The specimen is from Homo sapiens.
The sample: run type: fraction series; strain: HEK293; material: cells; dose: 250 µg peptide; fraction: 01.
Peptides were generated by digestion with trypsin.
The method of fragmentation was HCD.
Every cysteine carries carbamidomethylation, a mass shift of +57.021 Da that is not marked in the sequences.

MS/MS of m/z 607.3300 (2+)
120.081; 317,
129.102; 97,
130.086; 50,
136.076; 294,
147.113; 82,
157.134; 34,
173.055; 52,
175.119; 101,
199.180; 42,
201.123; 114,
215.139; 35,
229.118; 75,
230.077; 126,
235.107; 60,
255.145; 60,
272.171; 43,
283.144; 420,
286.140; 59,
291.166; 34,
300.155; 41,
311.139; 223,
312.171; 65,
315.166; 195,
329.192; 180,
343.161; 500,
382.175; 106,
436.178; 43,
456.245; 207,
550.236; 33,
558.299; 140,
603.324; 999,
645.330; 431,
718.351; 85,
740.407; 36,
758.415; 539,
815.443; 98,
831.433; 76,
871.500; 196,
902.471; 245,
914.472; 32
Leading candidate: [Carbamyl]-ADLLLSTQPGR (95%)
Modifications: carbamylation on the N-terminus | Formula: C51H88N16O18 | Calculated mass: 1212.6463 Da | Explained intensity: 43% | From protein: Amino acid transporter heavy chain SLC3A2 (SLC3A2, P08195) | Observed mass: 1212.645 Da
Matched peaks: 175.119 = y(1), 201.123 = internal-LS, 229.118 = internal-DL, 230.077 = b(2), 315.166 = a(3), 329.192 = y(3), 343.161 = b(3), 456.245 = b(4), 558.299 = y(5), 645.330 = y(6), 740.407 = y(7)-H2O, 758.415 = y(7), 871.500 = y(8)